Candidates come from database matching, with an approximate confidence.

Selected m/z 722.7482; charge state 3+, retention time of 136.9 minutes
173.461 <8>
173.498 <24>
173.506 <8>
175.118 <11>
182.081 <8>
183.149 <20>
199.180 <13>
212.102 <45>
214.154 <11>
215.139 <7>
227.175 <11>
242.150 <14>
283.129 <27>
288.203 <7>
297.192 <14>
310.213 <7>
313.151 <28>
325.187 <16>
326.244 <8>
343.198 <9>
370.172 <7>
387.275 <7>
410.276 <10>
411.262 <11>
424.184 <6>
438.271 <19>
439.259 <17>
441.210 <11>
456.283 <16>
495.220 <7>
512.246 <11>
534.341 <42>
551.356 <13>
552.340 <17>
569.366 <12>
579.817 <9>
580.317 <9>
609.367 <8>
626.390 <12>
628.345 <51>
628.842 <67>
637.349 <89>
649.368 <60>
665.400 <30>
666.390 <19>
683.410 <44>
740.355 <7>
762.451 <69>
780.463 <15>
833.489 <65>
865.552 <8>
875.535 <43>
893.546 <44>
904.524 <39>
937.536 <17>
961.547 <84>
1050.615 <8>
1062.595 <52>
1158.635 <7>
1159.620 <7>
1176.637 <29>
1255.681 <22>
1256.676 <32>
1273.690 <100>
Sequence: QLTLLGGPIPNTGAALDFVLR, 99%
Molecular formula: C99H164N26O28; Calculated monoisotopic mass: 2165.2208 Da; Error: +0.9 ppm; Share of listed intensity explained: 86%; Precursor neutral mass: 2165.223 Da
Explained peaks: y1 175.118; y2 288.203; y3 387.275; y4 534.341; y5 649.368; y5++ 325.187; y6 762.451; y7 833.489; y8 904.524; y9 961.547; y10 1062.595; y11 1176.637; y12 1273.690; y12++ 637.349; b2 242.150; b3 343.198; b4 456.283; b5 569.366; b6 626.390; b7 683.410; b8 780.463; b9 893.546; y11-H2O 1158.635; y11-NH3 1159.620; y11-H2O++ 579.817; y12-H2O 1255.681; y12-NH3 1256.676; y12-H2O++ 628.345; y12-NH3++ 628.842; b4-H2O 438.271; b4-NH3 439.259; b5-H2O 551.356; b5-NH3 552.340; b6-NH3 609.367; b7-H2O 665.400; b9-H2O 875.535; a2 214.154; a9 865.552; int(LL-CO) 199.180; int(PN) 212.102; int(LT) 215.139; int(LL) 227.175; int(PNT) 313.151; int(PNTG) 370.172; int(PNTGA) 441.210; int(PNTGAA) 512.246; y11-H2O++ 13C 580.317

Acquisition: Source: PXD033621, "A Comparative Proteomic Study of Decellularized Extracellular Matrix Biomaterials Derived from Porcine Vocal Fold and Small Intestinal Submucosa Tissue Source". organism=Sus scrofa. Sample conditions: material: vocal fold; treatment: native (not decellularized). Protease used: trypsin. The peptides were measured on Orbitrap Fusion.